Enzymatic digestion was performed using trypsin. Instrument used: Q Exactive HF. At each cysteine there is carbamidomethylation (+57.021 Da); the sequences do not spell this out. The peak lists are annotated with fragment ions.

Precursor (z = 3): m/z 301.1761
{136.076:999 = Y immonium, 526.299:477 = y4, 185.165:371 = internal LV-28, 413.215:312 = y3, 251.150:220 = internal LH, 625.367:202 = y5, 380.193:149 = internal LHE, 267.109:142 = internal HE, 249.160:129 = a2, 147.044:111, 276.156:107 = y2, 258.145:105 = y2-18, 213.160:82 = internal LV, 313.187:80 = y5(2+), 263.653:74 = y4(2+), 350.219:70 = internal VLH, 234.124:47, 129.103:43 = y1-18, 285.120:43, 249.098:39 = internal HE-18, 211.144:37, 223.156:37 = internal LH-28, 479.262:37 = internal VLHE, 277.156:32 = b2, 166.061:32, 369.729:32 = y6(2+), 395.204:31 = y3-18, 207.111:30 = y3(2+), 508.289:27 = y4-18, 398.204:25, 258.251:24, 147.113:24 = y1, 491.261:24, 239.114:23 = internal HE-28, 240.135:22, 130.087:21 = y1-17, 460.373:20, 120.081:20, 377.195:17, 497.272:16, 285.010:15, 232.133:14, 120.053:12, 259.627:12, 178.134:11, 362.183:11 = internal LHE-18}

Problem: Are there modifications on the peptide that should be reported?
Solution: Negative.

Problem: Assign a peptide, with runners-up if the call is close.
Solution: YLVLHEK
P(correct): 0.99

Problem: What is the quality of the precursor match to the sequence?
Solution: Taking 301.1762 as the calculated m/z, the error equals -0.5 ppm.

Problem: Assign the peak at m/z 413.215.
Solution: The annotation at m/z 413.215 is y3, which stands for the last 3 residues (HEK), charge 1+.

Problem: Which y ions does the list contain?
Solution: y1, y2, y3, y4, y5 and y6.